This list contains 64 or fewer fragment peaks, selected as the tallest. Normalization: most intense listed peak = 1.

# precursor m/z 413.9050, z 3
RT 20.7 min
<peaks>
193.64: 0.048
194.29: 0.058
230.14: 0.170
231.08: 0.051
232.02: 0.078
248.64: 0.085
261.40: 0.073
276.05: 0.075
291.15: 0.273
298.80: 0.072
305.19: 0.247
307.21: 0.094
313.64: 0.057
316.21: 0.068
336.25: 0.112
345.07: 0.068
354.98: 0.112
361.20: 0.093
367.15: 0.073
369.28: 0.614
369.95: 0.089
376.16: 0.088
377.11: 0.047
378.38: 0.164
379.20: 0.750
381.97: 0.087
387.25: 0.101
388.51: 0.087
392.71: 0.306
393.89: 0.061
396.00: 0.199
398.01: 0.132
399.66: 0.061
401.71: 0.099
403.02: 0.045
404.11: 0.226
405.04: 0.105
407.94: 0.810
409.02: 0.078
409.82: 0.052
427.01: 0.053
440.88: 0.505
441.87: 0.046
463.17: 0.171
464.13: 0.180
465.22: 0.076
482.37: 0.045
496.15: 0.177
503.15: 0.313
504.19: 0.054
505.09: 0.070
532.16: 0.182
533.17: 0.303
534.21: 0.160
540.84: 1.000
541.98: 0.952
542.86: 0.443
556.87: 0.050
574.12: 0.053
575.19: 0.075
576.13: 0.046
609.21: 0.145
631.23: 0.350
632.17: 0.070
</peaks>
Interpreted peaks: [(276.05, "y2"), (404.11, "y3"), (503.15, "y4"), (631.23, "y5"), (316.21, "y5^2+"), (367.15, "b1"), (496.15, "b2"), (248.64, "b2^2+"), (609.21, "b3"), (305.19, "b3^2+"), (369.28, "b4^2+"), (533.17, "b7^2+"), (407.94, "prec-18^3+"), (504.19, "y4 13C"), (632.17, "y5 13C")]
Best hit: (tmt)-HEIQVQTR (0.99)
Theoretical neutral mass: 1238.6934 Da
Error: -0.2 ppm
Intensity explained: 31%
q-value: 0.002
Protein match: eIF-2-alpha kinase GCN2 (Eif2ak4, Q9QZ05)
Protein positions: 1549-1556
Species: Mus musculus
Precursor neutral mass: 1238.693 Da
Order not shown by the fragments: none

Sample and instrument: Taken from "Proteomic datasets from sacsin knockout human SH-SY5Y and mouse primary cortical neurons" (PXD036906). The sample material stems from Mus musculus. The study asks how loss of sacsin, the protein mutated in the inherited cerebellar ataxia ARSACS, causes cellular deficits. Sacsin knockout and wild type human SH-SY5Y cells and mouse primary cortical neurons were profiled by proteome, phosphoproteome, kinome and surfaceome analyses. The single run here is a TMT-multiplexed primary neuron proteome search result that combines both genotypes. For digestion, trypsin was used. MS2 fragmentation method: CID. Expect fragment mass errors of up to 0.5 m/z.